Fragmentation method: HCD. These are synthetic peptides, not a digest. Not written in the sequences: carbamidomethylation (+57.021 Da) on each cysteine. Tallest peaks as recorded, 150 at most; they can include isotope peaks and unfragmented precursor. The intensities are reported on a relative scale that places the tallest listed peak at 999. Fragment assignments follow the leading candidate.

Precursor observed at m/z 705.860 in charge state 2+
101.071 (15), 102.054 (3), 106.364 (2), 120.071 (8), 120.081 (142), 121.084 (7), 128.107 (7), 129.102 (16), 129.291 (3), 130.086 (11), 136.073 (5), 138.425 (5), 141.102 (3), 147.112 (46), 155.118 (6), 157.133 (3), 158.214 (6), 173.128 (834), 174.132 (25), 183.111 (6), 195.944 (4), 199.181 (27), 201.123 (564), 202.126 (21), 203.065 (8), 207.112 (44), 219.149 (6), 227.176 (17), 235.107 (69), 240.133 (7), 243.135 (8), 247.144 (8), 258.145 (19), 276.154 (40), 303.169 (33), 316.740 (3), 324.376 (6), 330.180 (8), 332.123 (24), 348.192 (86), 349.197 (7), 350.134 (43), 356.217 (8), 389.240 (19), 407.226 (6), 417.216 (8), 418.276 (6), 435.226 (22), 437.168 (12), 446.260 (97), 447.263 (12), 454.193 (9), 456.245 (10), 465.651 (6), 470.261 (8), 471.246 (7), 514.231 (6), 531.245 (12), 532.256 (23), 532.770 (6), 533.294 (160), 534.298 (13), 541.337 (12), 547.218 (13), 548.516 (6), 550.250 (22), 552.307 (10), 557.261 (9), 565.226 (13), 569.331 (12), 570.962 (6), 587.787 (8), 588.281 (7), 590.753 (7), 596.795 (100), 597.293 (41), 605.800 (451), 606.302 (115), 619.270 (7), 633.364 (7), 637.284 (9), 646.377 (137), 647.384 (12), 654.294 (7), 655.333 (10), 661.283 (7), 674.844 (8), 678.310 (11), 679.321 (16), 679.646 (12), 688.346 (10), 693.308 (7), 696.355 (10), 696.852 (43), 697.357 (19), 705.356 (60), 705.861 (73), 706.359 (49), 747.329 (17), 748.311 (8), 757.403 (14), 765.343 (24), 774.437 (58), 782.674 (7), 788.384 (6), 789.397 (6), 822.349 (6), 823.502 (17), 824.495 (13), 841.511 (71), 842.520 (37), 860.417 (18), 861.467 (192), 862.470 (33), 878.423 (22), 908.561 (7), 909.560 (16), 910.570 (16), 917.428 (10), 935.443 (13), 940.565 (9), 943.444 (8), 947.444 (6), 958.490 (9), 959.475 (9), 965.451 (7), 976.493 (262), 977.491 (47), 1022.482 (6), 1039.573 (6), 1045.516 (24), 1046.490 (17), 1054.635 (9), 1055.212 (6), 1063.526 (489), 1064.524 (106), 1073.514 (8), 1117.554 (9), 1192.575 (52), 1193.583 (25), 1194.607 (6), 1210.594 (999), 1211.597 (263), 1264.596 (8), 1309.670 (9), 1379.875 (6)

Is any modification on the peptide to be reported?
None.

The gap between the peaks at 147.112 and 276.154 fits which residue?
That is a gap of 129.042, so it matches glutamate (E) (residue mass 129.043).

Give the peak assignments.
y1 +K (147.112), y2 +E (276.154), y3 +L (389.240), y4 +G (446.260), y5 +S (533.294), y6 +L (646.377), y7 +Q (774.437), y8 +S (861.467), y9 +D (976.493), y10 +S (1063.526), y11 +F (1210.594), y11 2+ (605.800), y12 +V (1309.670), y12 2+ (655.333), b2 +TV (201.123), b3 +F (348.192), b4 +S (435.226), b5 +D (550.250), b6 +S (637.284), b7 +Q (765.343), b8 +L (878.423), b9 +S (965.451), b10 +G (1022.482), b12 +LE (1264.596), y1-H2O (129.102), y1-NH3 (130.086), y2-H2O (258.145), y7-NH3 (757.403), y9-H2O (958.490), y9-NH3 (959.475), y10-H2O (1045.516), y10-NH3 (1046.490), y11-H2O (1192.575), y11-H2O 2+ (596.795), b2-H2O (183.111), b3-H2O (330.180), b4-H2O (417.216), b6-H2O (619.270), b7-H2O (747.329), b7-NH3 (748.311), b8-H2O (860.417), b9-H2O (947.444), b11-H2O (1117.554), a2 (173.128), a4 (407.226), parent-H2O 2+ (696.852), parent 2+ (705.861), int. SD (203.065), int. FS-CO (207.112), int. VF-CO (219.149), int. FS (235.107), int. LE (243.135), int. VF (247.144), int. FSD-H2O (332.123), int. FSD (350.134), int. FSDS (437.168), immonium Q (101.071), immonium E (102.054), immonium F (120.081), immonium F isotope (121.084), a2 isotope (174.132), b2 isotope (202.126), b3 isotope (349.197), y4 isotope (447.263), y5 isotope (534.298), y11-H2O 2+ isotope (597.293), y11 2+ isotope (606.302), y6 isotope (647.384), parent-H2O 2+ isotope (697.357), parent 2+ isotope (706.359), y8 isotope (862.470), y9 isotope (977.491), y10 isotope (1064.524), y11-H2O isotope (1193.583), y11 isotope (1211.597)

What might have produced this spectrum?
TVFSDSQLSGLEK
Reliability: 99%

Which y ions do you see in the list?
y1, y2, y3, y4, y5, y6, y7, y8, y9, y10, y11 and y12.

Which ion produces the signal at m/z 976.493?
The ion observed at m/z 976.493 is y9. It represents the last 9 residues (DSQLSGLEK), charge 1+.